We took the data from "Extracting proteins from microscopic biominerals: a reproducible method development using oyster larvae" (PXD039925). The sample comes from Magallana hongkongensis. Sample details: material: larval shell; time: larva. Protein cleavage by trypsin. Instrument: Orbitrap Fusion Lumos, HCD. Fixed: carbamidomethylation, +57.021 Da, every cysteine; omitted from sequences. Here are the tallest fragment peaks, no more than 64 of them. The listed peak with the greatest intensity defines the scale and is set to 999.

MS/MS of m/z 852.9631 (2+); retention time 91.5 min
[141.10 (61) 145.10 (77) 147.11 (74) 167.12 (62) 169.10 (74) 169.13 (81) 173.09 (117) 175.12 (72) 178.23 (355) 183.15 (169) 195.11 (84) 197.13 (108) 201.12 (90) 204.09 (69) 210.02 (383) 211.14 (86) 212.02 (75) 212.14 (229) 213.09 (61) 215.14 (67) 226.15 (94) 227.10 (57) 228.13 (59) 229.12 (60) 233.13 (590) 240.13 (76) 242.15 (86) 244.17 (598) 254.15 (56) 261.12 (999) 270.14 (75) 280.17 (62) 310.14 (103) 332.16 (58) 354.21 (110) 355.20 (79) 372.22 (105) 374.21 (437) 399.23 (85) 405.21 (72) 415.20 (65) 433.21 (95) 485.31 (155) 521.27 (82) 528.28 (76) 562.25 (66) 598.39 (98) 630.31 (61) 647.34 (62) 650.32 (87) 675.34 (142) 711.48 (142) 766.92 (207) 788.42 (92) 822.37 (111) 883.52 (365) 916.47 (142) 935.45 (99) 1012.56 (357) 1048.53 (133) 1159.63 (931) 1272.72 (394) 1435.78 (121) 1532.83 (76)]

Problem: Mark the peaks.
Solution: y1 = 147.11; y2 = 244.17; y3 = 372.22; y4 = 485.31; y5 = 598.39; y6 = 711.48; y8 = 883.52; y9 = 1012.56; y10 = 1159.63; y11 = 1272.72; y12 = 1435.78; y13 = 1532.83; y13(2+) = 766.92; b2 = 173.09; b3 = 270.14; b4 = 433.21; y2-18 = 226.15; y3-18 = 354.21; y3-17 = 355.20; b4-18 = 415.20; b5-18 = 528.28; a2 = 145.10; a3 = 242.15; a4 = 405.21; internal AP-28 = 141.10; internal AP = 169.10; internal DI-28 = 201.12; internal DI = 229.12; internal PY-28 = 233.13; internal PY = 261.12; internal APY = 332.16; internal PYI = 374.21; internal GDII = 399.23; internal PYIF = 521.27; internal PYIFE = 650.32

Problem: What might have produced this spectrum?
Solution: TAPYIFEGDIILQPK, probability 0.99

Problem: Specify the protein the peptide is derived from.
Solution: Zinc metalloproteinase nas-37 (CGI_10014729, K1QAS0, Magallana gigas), residues 76 to 90 (not unique: other genes encoding it, 1).

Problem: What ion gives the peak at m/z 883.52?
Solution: Ion: y8. m/z: 883.52. Corresponds to the last 8 residues (GDIILQPK), charge 1+.

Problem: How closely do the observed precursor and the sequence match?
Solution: The calculated value is m/z 852.9640, and the resulting error is -1.0 ppm.

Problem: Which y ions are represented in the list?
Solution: y1, y2, y3, y4, y5, y6, y8, y9, y10, y11, y12 and y13.